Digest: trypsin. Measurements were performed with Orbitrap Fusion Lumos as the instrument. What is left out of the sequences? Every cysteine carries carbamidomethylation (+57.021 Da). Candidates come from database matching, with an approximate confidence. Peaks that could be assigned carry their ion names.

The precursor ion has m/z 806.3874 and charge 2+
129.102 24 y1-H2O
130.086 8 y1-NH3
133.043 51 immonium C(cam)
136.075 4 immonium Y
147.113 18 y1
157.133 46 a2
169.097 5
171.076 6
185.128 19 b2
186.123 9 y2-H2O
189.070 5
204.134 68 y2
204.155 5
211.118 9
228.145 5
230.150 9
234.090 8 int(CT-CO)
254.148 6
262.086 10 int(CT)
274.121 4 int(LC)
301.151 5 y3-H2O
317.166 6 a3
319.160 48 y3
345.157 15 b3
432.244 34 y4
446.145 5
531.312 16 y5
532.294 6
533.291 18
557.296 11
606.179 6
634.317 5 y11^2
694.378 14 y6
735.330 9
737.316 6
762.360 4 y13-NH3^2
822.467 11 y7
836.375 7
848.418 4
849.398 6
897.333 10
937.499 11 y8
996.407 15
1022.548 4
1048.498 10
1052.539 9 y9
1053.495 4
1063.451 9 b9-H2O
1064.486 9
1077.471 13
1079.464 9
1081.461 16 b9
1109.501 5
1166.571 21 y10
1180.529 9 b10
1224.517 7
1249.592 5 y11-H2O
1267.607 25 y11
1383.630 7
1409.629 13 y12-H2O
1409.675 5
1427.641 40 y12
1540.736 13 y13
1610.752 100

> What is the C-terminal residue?
Residue: lysine (K).

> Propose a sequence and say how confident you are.
ALCTNDDKYVIDGK
Estimated confidence: confident, 99%

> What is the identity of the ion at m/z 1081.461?
m/z 1081.461 is due to b9, that is, the first 9 residues (ALCTNDDKY), charge 1+.

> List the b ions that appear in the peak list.
b2, b3, b9 and b10.

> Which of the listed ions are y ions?
y1, y2, y3, y4, y5, y6, y7, y8, y9, y10, y11, y12 and y13.

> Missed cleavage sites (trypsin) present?
1 skipped, after K8.